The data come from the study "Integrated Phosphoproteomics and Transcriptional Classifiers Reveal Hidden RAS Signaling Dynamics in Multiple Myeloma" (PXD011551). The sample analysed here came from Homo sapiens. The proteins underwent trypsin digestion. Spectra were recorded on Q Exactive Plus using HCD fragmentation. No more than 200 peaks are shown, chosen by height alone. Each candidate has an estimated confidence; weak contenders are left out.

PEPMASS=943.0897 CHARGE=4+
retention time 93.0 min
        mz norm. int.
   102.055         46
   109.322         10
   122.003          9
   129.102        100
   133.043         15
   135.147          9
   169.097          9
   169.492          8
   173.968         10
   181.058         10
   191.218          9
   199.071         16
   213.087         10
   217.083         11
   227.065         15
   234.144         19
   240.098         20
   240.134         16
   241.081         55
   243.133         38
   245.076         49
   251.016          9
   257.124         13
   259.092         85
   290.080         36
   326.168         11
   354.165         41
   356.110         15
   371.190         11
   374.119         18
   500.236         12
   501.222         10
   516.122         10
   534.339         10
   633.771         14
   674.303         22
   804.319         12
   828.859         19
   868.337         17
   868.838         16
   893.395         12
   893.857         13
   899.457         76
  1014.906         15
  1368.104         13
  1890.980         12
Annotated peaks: 234.14 y2+ +KS, 674.30 y6+, 899.46 y8+ +PK, 633.77 y11++ +GET[Phospho], 259.09 b2+ +EE, 501.22 b4+ +LE, 804.32 y14-NH3++, 868.34 y15-H2O++, 1014.91 y18-H3PO4++, 241.08 b2-H2O+, 354.17 b3-H2O+, 102.06 a1+, 217.08 internal ED-CO, 227.07 internal ED-H2O, 243.13 internal EL, 245.08 internal ED, 257.12 internal QQ, 290.08 internal C[Carbamidomethyl]E, 356.11 internal EED-H2O, 371.19 internal LEQ, 374.12 internal EED, 500.24 internal ELEQ, 133.04 imm C(cam), 868.84 y15-H2O++ 13C
Sequence: EELEQQT[Phospho]DGDC[Carbamidomethyl]EEDEEEENDGET[Phospho]PKSSHEKS 0.60